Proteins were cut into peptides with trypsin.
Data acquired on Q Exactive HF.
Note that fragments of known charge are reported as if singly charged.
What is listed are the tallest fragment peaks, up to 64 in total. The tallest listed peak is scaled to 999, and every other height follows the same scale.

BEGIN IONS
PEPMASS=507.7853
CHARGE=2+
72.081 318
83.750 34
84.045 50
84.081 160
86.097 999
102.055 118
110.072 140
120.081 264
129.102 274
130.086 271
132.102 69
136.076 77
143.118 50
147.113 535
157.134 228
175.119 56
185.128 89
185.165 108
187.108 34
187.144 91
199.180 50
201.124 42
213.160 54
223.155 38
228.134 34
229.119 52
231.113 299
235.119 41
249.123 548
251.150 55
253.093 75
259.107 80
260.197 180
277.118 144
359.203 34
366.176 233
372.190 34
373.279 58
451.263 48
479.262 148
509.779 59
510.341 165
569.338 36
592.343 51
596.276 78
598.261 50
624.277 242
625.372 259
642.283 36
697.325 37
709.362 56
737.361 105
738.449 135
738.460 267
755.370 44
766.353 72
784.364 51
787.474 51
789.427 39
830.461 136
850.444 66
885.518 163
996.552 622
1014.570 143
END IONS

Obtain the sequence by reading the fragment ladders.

Neutral mass 1013.556 Da (precursor m/z 507.7853, 2+).

Reading the y ions from the C-terminus, with water plus a proton (19.018) as the start:
y1 147.113: +128.095 = K
y2 260.197: +113.084 = L/I
y3 373.279: +113.082 = L/I
y4 510.341: +137.062 = H
y5 625.372: +115.031 = D
y6 738.449: +113.077 = L/I
y7 885.518: +147.069 = F
Between the last y ion and the whole peptide (MH+): 129.05 = E

The b series goes from the N-terminus, and its starting value is a proton (1.007):
b2 277.118: +276.111 = possibly E + F (order not shown)
b ion 642.283: +365.165 = residues left unassigned
b ion 755.370: +113.087 = L/I
How far from the last b ion to MH+ minus water? 241.18 = possibly K + L/I (order not shown)

The sequence assigned to this spectrum is EFLDHIIK, and its computed mass is 1013.555 Da. These steps cannot tell L from I.

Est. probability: 0.99
Marked peaks:
* 84.05 = E-18 immonium
* 84.08 = K-17 immonium
* 86.10 = L/I immonium
* 102.06 = a(1)
* 110.07 = H immonium
* 120.08 = F immonium
* 129.10 = y(1)-18
* 130.09 = y(1)-17
* 147.11 = y(1)
* 201.12 = int LD-28
* 223.16 = int HI-28
* 229.12 = int LD
* 249.12 = a(2)
* 251.15 = int HI
* 253.09 = int DH
* 259.11 = b(2)-18
* 260.20 = y(2)
* 277.12 = b(2)
* 366.18 = int LDH
* 372.19 = b(3)-18
* 373.28 = y(3)
* 479.26 = int LDHI
* 510.34 = y(4)
* 624.28 = b(5)-18
* 625.37 = y(5)
* 642.28 = b(5)
* 737.36 = b(6)-18
* 738.45 = y(6)
* 755.37 = b(6)
* 850.44 = b(7)-18
* 885.52 = y(7)